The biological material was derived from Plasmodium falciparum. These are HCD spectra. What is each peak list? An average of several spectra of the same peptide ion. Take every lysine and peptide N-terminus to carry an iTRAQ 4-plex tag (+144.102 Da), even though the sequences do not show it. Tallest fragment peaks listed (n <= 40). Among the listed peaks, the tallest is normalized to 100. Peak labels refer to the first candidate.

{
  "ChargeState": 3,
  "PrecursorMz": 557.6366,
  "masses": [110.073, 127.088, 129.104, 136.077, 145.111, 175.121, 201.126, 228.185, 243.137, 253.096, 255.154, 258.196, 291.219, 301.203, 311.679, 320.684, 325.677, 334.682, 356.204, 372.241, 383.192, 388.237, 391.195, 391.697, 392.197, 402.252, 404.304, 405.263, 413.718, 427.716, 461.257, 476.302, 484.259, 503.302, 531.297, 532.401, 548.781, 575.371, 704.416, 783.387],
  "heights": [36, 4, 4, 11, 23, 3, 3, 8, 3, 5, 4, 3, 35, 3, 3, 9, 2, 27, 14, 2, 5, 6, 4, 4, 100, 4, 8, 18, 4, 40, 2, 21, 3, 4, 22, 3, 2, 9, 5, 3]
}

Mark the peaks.
110.07 imm(H)
145.11 whole tag
243.14 internal LE
253.10 internal HD
258.20 b1
291.22 y1
325.68 b5-H2O^2+
334.68 b5^2+
383.19 b6-H2O^2+
388.24 y2-NH3
392.20 b6^2+
402.25 b3
405.26 y2
427.72 b7^2+
476.30 y3
484.26 b8^2+
503.30 a4
531.30 b4
548.78 b9^2+
575.37 y4
704.42 y5
783.39 b6

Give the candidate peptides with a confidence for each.
LSGEHDALEVANK
Conf.: 0.99